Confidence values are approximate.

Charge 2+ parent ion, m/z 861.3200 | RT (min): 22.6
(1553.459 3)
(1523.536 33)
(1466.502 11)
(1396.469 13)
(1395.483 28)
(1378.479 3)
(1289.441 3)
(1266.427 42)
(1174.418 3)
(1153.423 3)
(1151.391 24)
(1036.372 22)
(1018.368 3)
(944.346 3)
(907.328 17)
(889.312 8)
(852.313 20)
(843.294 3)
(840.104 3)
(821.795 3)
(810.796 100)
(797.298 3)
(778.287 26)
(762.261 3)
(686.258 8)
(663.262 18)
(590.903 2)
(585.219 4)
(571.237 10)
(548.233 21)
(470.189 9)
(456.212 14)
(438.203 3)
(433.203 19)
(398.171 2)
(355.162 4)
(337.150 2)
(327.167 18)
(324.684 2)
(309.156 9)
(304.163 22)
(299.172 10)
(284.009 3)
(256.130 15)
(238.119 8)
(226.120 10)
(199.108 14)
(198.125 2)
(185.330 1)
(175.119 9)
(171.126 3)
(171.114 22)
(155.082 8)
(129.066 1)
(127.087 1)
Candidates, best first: {"TPGAEDDEEDDDEER": 0.99}
Modified residues: none | Chemical formula: C65H96N18O37 | Monoisotopic mass: 1720.6184 Da | Explained intensity: 93% | Bonds covered: 14 of 14 | Species: Homo sapiens
Interpreted peaks:
m/z 810.796: y14 2+
m/z 1266.427: y10
m/z 1523.536: y13
m/z 1395.483: y11
m/z 778.287: y6
m/z 1151.391: y9
m/z 304.163: y2
m/z 1036.372: y8
m/z 171.114: a2
m/z 548.233: y4
m/z 852.313: precursor-H2O 2+
m/z 433.203: y3
m/z 327.167: b4
m/z 663.262: y5
m/z 907.328: y7
m/z 256.130: b3
m/z 199.108: b2
m/z 456.212: b5
m/z 1466.502: y12
m/z 226.120: int PGA
m/z 299.172: a4
m/z 571.237: b6
m/z 175.119: y1
m/z 470.189: int PGAED
m/z 309.156: b4-H2O
m/z 155.082: int PG
m/z 686.258: b7
m/z 889.312: y7-H2O
m/z 238.119: b3-H2O
m/z 355.162: int PGAE
m/z 585.219: int PGAEDD
m/z 1018.368: y8-H2O
m/z 438.203: b5-H2O
m/z 1289.441: b12
m/z 1174.418: b11
m/z 797.298: b8-H2O
m/z 944.346: b9
m/z 762.261: y13 2+
m/z 127.087: int PG-CO
m/z 129.066: int GA

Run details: The biological material was derived from Homo sapiens. Acquired with HCD fragmentation.